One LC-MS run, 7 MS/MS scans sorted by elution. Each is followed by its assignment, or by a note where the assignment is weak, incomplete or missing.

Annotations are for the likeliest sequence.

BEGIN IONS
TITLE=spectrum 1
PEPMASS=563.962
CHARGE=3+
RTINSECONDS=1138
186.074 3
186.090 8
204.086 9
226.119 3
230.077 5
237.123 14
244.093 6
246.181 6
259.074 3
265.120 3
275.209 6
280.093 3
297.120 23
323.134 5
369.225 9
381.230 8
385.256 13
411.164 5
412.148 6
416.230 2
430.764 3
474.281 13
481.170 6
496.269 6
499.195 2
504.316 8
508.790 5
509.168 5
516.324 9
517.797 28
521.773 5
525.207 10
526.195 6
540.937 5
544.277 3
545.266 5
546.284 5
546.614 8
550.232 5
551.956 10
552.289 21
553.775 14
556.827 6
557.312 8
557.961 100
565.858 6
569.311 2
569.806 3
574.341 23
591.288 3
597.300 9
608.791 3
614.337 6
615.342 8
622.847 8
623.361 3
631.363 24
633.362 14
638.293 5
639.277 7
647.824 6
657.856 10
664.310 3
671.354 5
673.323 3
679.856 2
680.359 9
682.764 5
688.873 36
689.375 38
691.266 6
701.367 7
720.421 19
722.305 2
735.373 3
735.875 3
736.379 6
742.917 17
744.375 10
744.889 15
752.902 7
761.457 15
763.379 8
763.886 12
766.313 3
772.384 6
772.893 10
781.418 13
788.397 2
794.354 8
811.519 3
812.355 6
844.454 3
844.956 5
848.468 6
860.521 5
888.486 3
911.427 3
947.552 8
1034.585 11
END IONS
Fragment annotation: 275.209 [y2 +KK] | 504.316 [y4 +TQ] | 633.362 [y5 +E] | 761.457 [y6 +K] | 381.230 [y6++] | 860.521 [y7 +V] | 430.764 [y7++] | 947.552 [y8 +S] | 474.281 [y8++] | 1034.585 [y9 +S] | 517.797 [y9++] | 574.341 [y10++ +L] | 631.363 [y11++ +N] | 688.873 [y12++ +D] | 752.902 [y13++ +Q] | 781.418 [y14++ +G] | 186.090 [b2 +QG] | 772.384 [b14++] | 385.256 [y3-H2O] | 615.342 [y5-H2O] | 508.790 [y9-H2O++] | 622.847 [y11-NH3++] | 680.359 [y12-NH3++] | 772.893 [y14-NH3++] | 297.120 [b3-NH3] | 411.164 [b4-H2O] | 412.148 [b4-NH3] | 525.207 [b5-H2O] | 526.195 [b5-NH3] | 638.293 [b6-H2O] | 639.277 [b6-NH3] | 812.355 [b8-H2O] | 911.427 [b9-H2O] | 763.379 [b14-H2O++] | 763.886 [b14-NH3++] | 557.961 [precursor-H2O+++] | 230.077 [int DN] | 244.093 [int QD] | 689.375 [y12++ iso1]
Peptide: QGQDNLSSVKETQKK
Certainty: secure, 99%
Runners-up: n/a
Matched intensity: 59%
From protein: Endoplasmic reticulum resident protein 29 (ERP29, P30040)
Organism: Homo sapiens
Neutral mass: 1688.864 Da

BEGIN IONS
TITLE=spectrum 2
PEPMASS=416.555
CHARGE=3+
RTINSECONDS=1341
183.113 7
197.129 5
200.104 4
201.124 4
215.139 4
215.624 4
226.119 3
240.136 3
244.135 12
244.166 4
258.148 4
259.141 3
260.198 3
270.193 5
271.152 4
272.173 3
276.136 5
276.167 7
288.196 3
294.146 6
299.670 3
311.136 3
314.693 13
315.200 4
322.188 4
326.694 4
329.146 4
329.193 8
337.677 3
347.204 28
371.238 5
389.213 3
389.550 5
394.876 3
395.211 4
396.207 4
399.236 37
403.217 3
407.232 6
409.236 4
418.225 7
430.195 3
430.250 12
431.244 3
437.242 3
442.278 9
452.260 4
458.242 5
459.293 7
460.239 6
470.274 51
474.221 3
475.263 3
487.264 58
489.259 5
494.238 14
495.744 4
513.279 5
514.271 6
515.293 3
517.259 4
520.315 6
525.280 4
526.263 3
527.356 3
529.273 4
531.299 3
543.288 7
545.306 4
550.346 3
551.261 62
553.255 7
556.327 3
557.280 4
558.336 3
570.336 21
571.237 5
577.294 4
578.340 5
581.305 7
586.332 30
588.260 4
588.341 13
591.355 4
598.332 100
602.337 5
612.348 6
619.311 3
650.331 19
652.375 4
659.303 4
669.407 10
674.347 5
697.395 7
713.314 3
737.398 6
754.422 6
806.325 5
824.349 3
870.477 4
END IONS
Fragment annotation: 276.167 [y2 +TR] | 347.204 [y3 +A] | 494.238 [y4 +M(+15.99)] | 551.261 [y5 +G] | 276.136 [y5++] | 650.331 [y6 +V] | 270.193 [b2 +RL] | 399.236 [b3 +E] | 470.274 [b4 +A] | 598.332 [b5 +Q] | 299.670 [b5++] | 697.395 [b6 +V] | 754.422 [b7 +G] | 259.141 [y2-NH3] | 329.193 [y3-H2O] | 487.264 [y5-CH4SO] | 244.135 [y5-CH4SO++] | 586.332 [y6-CH4SO] | 452.260 [b4-H2O] | 581.305 [b5-NH3] | 737.398 [b7-NH3] | 371.238 [a3] | 442.278 [a4] | 570.336 [a5] | 669.407 [a6] | 200.104 [int AQ] | 311.136 [int EAQ-H2O] | 329.146 [int EAQ]
Peptide: RLEAQVGM(+15.99)ATR
Certainty: secure, 99%
Runners-up: n/a
Matched intensity: 62%
From protein: Tumor necrosis factor receptor superfamily member 19L (RELT, Q969Z4)
Organism: Homo sapiens
Neutral mass: 1246.643 Da

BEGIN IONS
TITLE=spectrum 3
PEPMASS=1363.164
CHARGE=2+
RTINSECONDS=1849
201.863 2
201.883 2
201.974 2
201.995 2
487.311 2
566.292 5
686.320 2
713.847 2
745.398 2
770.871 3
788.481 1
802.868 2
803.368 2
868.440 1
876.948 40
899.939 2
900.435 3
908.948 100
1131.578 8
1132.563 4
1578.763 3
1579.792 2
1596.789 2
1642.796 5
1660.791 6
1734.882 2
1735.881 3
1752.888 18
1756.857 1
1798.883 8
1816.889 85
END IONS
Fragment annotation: nothing assigned
Peptide: unidentified
Neutral mass: 2724.313 Da

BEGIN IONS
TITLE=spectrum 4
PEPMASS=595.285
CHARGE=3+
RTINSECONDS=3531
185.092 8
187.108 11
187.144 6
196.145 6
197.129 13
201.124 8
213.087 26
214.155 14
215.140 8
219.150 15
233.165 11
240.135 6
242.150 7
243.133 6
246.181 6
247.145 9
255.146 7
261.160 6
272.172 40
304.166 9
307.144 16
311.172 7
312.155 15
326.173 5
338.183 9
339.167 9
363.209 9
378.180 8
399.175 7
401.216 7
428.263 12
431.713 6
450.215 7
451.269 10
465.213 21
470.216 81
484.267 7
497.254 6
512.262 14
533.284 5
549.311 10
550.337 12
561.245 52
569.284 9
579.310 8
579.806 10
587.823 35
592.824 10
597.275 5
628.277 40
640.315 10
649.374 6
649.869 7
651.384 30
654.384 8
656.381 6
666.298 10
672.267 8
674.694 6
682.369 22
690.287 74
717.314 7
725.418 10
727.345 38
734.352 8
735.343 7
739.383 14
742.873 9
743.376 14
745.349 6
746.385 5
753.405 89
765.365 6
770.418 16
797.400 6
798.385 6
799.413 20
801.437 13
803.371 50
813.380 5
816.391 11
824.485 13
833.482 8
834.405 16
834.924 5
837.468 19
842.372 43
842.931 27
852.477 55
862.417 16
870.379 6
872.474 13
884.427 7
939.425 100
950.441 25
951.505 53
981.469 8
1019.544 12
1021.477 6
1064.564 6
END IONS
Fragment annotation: 272.172 [y2 +PR] | 401.216 [y3 +E] | 561.245 [y4 +C(+57.02)] | 690.287 [y5 +E] | 803.371 [y6 +L] | 950.441 [y7 +F] | 1021.477 [y8 +A] | 247.145 [b2 +VF] | 304.166 [b3 +G] | 834.405 [b9] | 981.469 [b10 +F] | 255.146 [y2-NH3] | 745.349 [b8-H2O] | 816.391 [b9-H2O] | 219.150 [a2]
Peptide: VFGVEGSSAFLEC(+57.02)EPR
Certainty: secure, 99%
Runners-up: n/a
Matched intensity: 20%
From protein: Semaphorin-3B (SEMA3B, Q13214)
Organism: Homo sapiens
Neutral mass: 1782.833 Da

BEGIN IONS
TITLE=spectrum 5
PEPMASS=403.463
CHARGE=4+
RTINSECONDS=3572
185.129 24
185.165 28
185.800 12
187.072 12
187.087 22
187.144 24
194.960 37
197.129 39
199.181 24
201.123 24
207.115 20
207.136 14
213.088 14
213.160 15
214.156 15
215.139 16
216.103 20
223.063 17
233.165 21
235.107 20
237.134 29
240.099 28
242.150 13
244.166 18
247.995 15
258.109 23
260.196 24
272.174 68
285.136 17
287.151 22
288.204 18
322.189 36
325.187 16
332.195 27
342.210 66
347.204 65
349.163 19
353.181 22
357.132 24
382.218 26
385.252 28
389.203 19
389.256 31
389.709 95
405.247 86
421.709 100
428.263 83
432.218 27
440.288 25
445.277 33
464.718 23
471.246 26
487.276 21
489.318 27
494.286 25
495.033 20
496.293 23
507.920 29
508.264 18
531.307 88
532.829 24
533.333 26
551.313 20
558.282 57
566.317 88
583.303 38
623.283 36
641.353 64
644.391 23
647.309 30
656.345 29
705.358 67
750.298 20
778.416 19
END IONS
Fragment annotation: 558.282 [y4] | 705.358 [y5 +F] | 353.181 [y5++] | 421.709 [y6++ +H] | 471.246 [y7++ +V] | 656.345 [y10++ +EQL] | 494.286 [y4-CH4SO] | 641.353 [y5-CH4SO] | 778.416 [y6-CH4SO] | 389.709 [y6-CH4SO++] | 583.303 [y9-NH3++] | 272.174 [a2]
Peptide: LWEQLVHFHVM(+15.99)R
Certainty: uncertain, 60%
Runners-up: n/a
Neutral mass: 1609.823 Da

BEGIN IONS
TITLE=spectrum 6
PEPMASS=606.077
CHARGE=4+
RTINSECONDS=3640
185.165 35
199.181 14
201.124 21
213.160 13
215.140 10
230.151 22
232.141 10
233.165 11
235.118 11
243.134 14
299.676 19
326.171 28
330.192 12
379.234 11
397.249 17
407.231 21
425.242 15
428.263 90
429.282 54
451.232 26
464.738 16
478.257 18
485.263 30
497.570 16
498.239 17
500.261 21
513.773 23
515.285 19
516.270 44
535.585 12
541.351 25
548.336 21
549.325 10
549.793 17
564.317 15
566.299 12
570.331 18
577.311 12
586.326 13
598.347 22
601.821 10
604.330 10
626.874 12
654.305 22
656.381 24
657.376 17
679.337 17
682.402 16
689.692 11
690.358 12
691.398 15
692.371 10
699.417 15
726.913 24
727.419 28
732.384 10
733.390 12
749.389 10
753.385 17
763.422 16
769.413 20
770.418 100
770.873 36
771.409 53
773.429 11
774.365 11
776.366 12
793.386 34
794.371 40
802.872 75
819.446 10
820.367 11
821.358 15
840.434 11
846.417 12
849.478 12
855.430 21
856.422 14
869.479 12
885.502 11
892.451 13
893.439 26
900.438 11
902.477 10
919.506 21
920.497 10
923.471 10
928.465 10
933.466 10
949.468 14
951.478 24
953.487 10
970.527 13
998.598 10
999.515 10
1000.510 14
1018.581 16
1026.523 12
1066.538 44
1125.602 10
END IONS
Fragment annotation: nothing assigned
Peptide: no reliable match
Neutral mass: 2420.279 Da

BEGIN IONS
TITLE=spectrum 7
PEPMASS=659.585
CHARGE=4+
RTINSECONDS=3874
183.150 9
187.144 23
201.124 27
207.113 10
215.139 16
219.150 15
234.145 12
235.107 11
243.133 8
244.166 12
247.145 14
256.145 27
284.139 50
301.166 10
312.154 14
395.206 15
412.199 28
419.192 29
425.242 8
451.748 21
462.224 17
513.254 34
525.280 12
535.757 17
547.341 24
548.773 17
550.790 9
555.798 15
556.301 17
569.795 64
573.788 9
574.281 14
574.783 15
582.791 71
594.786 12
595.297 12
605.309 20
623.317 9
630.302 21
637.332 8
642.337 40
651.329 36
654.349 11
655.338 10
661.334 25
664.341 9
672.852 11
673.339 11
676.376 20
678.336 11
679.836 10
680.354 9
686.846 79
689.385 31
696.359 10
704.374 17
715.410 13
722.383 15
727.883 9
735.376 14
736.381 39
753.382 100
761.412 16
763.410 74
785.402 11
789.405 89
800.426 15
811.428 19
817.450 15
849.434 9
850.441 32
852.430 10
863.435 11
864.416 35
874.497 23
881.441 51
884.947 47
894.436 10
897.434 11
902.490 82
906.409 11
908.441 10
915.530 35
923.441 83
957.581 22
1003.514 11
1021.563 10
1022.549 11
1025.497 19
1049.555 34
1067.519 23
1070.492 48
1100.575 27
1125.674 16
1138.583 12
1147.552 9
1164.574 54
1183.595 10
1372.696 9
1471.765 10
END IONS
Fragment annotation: 234.145 [y2 +SK] | 696.359 [y6] | 753.382 [y7 +G] | 881.441 [y8 +Q] | 1067.519 [y9 +W] | 1164.574 [y10 +P] | 582.791 [y10++] | 897.434 [b7] | 1025.497 [b8 +Q] | 513.254 [b8++] | 1138.583 [b9 +I] | 569.795 [b9++] | 651.329 [b10++ +Y] | 1372.696 [b11 +A] | 686.846 [b11++] | 1471.765 [b12 +V] | 736.381 [b12++] | 689.385 [y7-CH4SO] | 735.376 [y7-H2O] | 863.435 [y8-H2O] | 864.416 [y8-NH3] | 1100.575 [y10-CH4SO] | 1147.552 [y10-NH3] | 550.790 [y10-CH4SO++] | 573.788 [y10-H2O++] | 574.281 [y10-NH3++] | 623.317 [y11-H2O++] | 412.199 [int PWQ] | 574.783 [y10-NH3++ iso1]
Peptide: RKAFC(+57.02)SFQIYAVPWQGTM(+15.99)TLSK
Certainty: secure, 99%
Runners-up: n/a
Matched intensity: 36%
From protein: Cystatin-C (CST3, P01034)
Organism: Homo sapiens
Neutral mass: 2634.311 Da
Probable co-eluting peptide: RPPSGFFLFC(+57.02)SEFRPK, charge 3, m/z 658.00; its peaks: 244.166 [y2] | 642.337 [b6] | 676.376 [y5] | 763.410 [y6] | 789.405 [b7] | 902.490 [b8] | 923.441 [y7] | 1049.555 [b9] | 1183.595 [y9]

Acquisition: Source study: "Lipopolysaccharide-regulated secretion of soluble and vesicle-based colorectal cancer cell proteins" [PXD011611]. Sample: Homo sapiens. Sample conditions: health: colorectal cancer. Digestion: trypsin. Instrument and fragmentation method: Q Exactive, HCD.